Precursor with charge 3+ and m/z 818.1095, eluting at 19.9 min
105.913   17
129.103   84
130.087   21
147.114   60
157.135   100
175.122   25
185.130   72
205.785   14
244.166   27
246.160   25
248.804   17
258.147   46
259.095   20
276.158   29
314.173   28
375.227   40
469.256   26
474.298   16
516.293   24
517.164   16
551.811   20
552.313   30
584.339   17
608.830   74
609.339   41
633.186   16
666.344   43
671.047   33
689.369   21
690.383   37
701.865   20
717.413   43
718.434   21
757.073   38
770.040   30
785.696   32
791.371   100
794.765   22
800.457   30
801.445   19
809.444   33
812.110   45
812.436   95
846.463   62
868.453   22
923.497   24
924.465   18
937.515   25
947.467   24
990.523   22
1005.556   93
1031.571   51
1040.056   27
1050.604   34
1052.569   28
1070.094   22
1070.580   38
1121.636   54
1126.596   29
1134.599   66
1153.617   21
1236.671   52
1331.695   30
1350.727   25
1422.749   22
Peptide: ALEEPLRQIAN[Deamidated]NAGKEGSVVVEK
Confidence in the match: 95%
Modified residues: deamidation on N11 | Elemental formula: C105H178N30O37 | Monoisotopic mass: 2451.2969 Da | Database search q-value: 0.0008 | Protein: Chaperonin GroEL (groEL, A0A8S0XW11) | Protein positions: 443-465 | Taxon: Acididesulfobacillus acetoxydans
Assignments: 157.135 = a2, 812.436 = parent-17^3+, 1005.556 = y19^2+, 129.103 = y1-18, 608.830 = y12^2+, 185.130 = b2, 1134.599 = y21^2+, 846.463 = y8, 147.114 = y1, 1121.636 = b10, 1236.671 = b11, 1031.571 = y10, 258.147 = y2-18, 812.110 = parent-18^3+, 666.344 = y13^2+, 717.413 = y7, 375.227 = y3, 1050.604 = b9, 809.444 = b7, 552.313 = b10-18^2+, 1331.695 = y13, 276.158 = y2, 314.173 = b3, 469.256 = b8^2+, 937.515 = b8, 1350.727 = b12, 516.293 = y10^2+, 1070.094 = y20^2+, 868.453 = b16^2+, 130.087 = y1-17, 1153.617 = b22^2+, 551.811 = y11^2+, 259.095 = int EE, 701.865 = y14^2+, 474.298 = y4

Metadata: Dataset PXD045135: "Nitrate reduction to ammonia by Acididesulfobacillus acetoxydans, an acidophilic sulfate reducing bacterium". The analysed material came from Acididesulfobacillus acetoxydans. Conditions of this sample: strain: DSM 29876; material: cells; medium: anoxic basal medium with glycerol and yeast extract; time: mid-exponential phase; treatment: nitrate as electron acceptor (20 mM nitrate). Digestion of the proteins employed trypsin. Mass spectrometer Orbitrap Exploris 480, fragmentation HCD.